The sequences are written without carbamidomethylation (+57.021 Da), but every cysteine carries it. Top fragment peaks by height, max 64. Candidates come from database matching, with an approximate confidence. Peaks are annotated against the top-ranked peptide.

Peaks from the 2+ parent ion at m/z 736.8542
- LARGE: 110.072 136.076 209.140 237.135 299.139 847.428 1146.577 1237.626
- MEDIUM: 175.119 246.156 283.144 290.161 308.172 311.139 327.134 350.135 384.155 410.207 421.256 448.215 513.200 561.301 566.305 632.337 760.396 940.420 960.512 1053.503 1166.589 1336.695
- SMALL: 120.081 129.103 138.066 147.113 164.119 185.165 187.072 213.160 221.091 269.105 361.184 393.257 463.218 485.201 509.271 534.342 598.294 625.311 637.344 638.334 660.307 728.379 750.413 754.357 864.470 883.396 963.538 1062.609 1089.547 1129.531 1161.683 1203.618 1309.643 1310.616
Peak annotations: 175.119 (y1 +R); 246.156 (y2 +A); 361.184 (y3 +D); 448.215 (y4 +S); 561.301 (y5 +L); 632.337 (y6 +A); 760.396 (y7 +Q); 847.428 (y8 +S); 960.512 (y9 +L); 1089.547 (y10 +E); 1146.577 (y11 +G); 1309.643 (y12 +Y); 327.134 (b2 +YY); 384.155 (b3 +G); 513.200 (b4 +E); 299.139 (a2); 485.201 (a4); 187.072 (GE internal); 221.091 (YG internal); 350.135 (YGE internal); 463.218 (YGEL internal); 136.076 (immonium Y)
Top hit: YYGELSQALSDAR 99%
Modifications: none
Share of listed intensity explained: 45%
Backbone bonds with an ion: 12 of 12
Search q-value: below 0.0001
Order not shown by the fragments: none

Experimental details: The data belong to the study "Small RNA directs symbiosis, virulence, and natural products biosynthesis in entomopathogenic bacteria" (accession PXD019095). This one is from Photorhabdus laumondii. The enzyme used for digestion was trypsin. Mass spectrometer used: Q Exactive.